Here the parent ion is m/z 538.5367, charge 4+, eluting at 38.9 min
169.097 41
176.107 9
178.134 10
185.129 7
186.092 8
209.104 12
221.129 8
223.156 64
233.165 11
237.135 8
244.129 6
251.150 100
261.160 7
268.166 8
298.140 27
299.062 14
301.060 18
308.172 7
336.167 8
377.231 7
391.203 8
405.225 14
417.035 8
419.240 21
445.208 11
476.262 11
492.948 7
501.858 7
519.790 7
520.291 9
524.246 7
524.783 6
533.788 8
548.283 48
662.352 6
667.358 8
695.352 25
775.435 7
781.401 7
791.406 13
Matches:
* HLPAEFTPAVHASLDKFLAS (90%)
Error: +0.8 ppm
Intensity explained: 74%
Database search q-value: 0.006
Source protein: Hemoglobin subunit alpha (HBA1, P69905)
Neutral mass: 2150.118 Da
Labelled peaks: 169.097 [int(PA)] | 185.129 [int(LA)] | 209.104 [int(HA)] | 223.156 [a2] | 233.165 [int(FL-CO)] | 237.135 [int(VH)] | 244.129 [int(DK)] | 251.150 [b2] | 261.160 [int(FL)] | 268.166 [int(PAV)] | 298.140 [int(PAE)] | 308.172 [int(AVH)] | 405.225 [int(PAVH)] | 419.240 [b4] | 445.208 [int(PAEF)] | 476.262 [y9(2+)] | 520.291 [a5] | 548.283 [b5] | 662.352 [y6-H2O] | 667.358 [a6] | 695.352 [b6] | 775.435 [y7-H2O]

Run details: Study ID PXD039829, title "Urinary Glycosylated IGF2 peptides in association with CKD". Species: Homo sapiens. Sample conditions: material: urine; method: CE-MS/MS, Orbitrap Velos, positive mode, HCD. The peptides went into the measurement without being digested by a protease.